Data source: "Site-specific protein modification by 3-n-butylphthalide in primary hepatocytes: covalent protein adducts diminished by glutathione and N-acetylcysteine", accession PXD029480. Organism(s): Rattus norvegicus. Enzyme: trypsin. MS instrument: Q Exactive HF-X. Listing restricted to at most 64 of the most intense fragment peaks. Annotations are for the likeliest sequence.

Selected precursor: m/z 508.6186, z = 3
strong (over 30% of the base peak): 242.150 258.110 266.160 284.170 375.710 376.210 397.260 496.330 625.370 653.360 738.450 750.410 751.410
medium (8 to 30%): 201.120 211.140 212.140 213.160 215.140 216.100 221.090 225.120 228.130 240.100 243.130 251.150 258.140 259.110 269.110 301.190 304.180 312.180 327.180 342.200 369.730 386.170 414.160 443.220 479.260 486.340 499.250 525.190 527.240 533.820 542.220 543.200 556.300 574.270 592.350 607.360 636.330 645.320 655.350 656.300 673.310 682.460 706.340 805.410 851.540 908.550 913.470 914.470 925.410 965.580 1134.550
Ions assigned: {"284.170": "y(2) +HK", "397.260": "y(3) +L", "496.330": "y(4) +V", "625.370": "y(5) +E", "738.450": "y(6) +I", "369.730": "y(6) 2+", "851.540": "y(7) +I", "908.550": "y(8) +G", "965.580": "y(9) +G", "533.820": "y(10) 2+ +T", "242.150": "b(2) +IQ", "673.310": "b(7)", "266.160": "y(2)-H2O", "607.360": "y(5)-H2O", "304.180": "y(5)-H2O 2+", "225.120": "b(2)-NH3", "656.300": "b(7)-NH3", "645.320": "a(7)", "216.100": "internal-TGG", "479.260": "internal-EVLH"}
Hits:
#1 IQESTGGIIEVLHK [near certain, 99%]
Modifications: none | Formula: C67H114N18O22 | Calculated mass: 1522.8355 Da | Mass error: -1.0 ppm | Intensity explained: 36% | Backbone bonds with an ion: 10 of 13 | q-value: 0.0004 | Protein's organism: Rattus norvegicus | Specificity: one end was not made by the enzyme | Order taken from the database: I1-Q2, E3-S4, H13-K14